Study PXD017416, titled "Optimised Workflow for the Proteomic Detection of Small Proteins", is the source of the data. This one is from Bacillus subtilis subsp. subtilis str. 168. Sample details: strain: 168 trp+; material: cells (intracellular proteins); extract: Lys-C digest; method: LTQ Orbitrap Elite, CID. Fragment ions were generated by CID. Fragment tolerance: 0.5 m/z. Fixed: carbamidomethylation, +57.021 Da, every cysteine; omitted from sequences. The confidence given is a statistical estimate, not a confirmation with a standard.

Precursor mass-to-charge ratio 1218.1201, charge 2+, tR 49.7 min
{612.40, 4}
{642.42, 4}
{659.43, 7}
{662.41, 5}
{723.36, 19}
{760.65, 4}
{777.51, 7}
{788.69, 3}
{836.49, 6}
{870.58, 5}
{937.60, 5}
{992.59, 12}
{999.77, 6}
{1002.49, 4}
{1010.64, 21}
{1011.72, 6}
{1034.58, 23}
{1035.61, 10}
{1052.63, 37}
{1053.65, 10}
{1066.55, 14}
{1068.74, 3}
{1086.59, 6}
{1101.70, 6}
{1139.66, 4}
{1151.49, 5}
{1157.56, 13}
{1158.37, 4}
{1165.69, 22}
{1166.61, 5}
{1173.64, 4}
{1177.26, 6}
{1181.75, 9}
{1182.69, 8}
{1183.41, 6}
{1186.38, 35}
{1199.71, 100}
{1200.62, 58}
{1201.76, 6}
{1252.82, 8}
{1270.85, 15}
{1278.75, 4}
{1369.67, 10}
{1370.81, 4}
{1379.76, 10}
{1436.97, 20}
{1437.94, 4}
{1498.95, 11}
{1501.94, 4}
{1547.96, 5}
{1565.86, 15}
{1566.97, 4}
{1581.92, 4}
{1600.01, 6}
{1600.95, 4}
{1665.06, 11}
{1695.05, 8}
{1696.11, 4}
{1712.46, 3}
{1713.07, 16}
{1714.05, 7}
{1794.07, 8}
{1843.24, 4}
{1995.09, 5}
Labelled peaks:
m/z 642.42: b6
m/z 723.36: y6
m/z 836.49: y7
m/z 870.58: b8
m/z 937.60: y8
m/z 999.77: b9
m/z 1066.55: y9
m/z 1139.66: b11-H2O
m/z 1157.56: b11
m/z 1158.37: b11 M+1
m/z 1165.69: y10
m/z 1166.61: y10 M+1
m/z 1252.82: b12-H2O
m/z 1270.85: b12
m/z 1278.75: y11
m/z 1369.67: b13
m/z 1370.81: b13 M+1
m/z 1379.76: y12
m/z 1436.97: y13
m/z 1437.94: y13 M+1
m/z 1498.95: b14
m/z 1547.96: y14-H2O
m/z 1565.86: y14
m/z 1566.97: y14 M+1
m/z 1581.92: b15-H2O
m/z 1600.01: b15
m/z 1600.95: b15 M+1
m/z 1665.06: y15
m/z 1695.05: b16-H2O
m/z 1713.07: b16
m/z 1714.05: b16 M+1
m/z 1794.07: y16
m/z 1995.09: b19
Possible sequences: {"AKDDVIEVEGTIVETLPNAM(ox)FK": "very strong"}
Elemental formula: C107H175N25O37S
Monoisotopic mass: 2434.2301 Da
Bond coverage: 12 of 21
Source protein: Translation initiation factor IF-1 (infA, P20458)
Protein positions: 2-23
Observed mass: 2434.226 Da
Residues the ladder does not order: A1-I6, P17-A19, M20-K22